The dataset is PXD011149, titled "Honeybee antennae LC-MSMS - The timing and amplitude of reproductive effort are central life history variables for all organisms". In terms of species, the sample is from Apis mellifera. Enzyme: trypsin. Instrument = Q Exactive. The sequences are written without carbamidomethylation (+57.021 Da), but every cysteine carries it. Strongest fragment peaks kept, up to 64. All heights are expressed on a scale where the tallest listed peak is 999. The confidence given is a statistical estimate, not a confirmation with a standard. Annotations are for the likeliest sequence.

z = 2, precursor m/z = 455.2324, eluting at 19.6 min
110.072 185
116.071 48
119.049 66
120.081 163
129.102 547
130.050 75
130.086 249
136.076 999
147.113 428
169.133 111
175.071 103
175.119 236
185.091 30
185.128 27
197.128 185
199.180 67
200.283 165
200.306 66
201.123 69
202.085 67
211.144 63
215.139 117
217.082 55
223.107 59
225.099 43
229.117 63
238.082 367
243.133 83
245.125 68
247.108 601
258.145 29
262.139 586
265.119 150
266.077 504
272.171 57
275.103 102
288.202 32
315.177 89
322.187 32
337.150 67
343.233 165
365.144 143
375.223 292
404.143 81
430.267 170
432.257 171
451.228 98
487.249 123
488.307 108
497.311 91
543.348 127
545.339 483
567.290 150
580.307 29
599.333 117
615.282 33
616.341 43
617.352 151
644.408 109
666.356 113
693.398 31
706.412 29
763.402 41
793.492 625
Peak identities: 147.113 -> y1, 262.139 -> y2, 375.223 -> y3, 488.307 -> y4, 617.352 -> y5, 129.102 -> y1-H2O, 130.086 -> y1-NH3, 599.333 -> y5-H2O, 275.103 -> b2-H2O, 404.143 -> b3-H2O, 265.119 -> a2, 136.076 -> imm. Y
Likeliest peptide: EYEIIDK
P(correct): 99%
Elemental formula: C41H64N8O15
Calculated monoisotopic mass: 908.4491 Da
Precursor error: +1.2 ppm
Matched intensity: 36%
Cleavages seen: 5 of 6
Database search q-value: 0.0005
Neutral mass: 908.450 Da